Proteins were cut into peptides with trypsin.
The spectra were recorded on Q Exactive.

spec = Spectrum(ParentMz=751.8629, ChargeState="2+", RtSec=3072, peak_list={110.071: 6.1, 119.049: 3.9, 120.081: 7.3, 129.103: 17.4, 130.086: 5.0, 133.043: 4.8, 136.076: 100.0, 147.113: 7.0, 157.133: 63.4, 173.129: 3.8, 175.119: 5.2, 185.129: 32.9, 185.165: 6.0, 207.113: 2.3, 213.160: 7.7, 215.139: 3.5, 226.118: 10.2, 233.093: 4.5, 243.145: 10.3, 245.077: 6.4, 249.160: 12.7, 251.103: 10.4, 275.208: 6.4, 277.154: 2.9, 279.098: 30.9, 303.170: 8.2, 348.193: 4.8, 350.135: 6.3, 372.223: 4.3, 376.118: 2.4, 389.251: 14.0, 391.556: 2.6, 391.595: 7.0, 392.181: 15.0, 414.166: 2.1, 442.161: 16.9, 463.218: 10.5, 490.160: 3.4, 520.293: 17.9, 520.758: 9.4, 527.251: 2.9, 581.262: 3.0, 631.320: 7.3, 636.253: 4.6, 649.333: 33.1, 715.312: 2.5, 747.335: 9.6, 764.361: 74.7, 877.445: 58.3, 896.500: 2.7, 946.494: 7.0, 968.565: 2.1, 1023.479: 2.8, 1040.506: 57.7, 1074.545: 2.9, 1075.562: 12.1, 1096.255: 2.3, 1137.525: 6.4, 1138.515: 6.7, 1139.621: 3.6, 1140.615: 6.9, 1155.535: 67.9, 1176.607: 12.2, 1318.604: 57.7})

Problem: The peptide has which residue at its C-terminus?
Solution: Lysine, written K.

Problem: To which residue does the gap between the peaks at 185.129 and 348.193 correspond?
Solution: Difference 163.064, in line with tyrosine (Y) (residue mass 163.063).

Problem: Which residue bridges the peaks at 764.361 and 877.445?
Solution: A difference of 113.084 is observed; it matches leucine or isoleucine (L/I), residue mass 113.084.

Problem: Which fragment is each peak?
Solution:
136.076 → imm. Y
764.361 → y6
1155.535 → y9
157.133 → a2
877.445 → y7
1040.506 → y8
1318.604 → y10
649.333 → y5
185.129 → b2
279.098 → internal YD
520.293 → y4
129.103 → y1-H2O
442.161 → internal YDY
392.181 → internal LYD
389.251 → y3
249.160 → internal LY-CO
463.218 → b4
251.103 → internal YD-CO
243.145 → internal NK
747.335 → y6-NH3
520.758 → y8++
631.320 → y5-H2O
147.113 → y1
1138.515 → y9-NH3
245.077 → internal DE
275.208 → y2
1137.525 → y9-H2O
130.086 → y1-NH3
348.193 → b3
372.223 → y3-NH3
490.160 → internal DEMN
277.154 → internal LY
1023.479 → y8-NH3
376.118 → internal DEM

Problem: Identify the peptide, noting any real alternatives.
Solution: ALYDYIDEMNKK (0.99)

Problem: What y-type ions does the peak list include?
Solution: y1, y2, y3, y4, y5, y6, y7, y8, y9 and y10.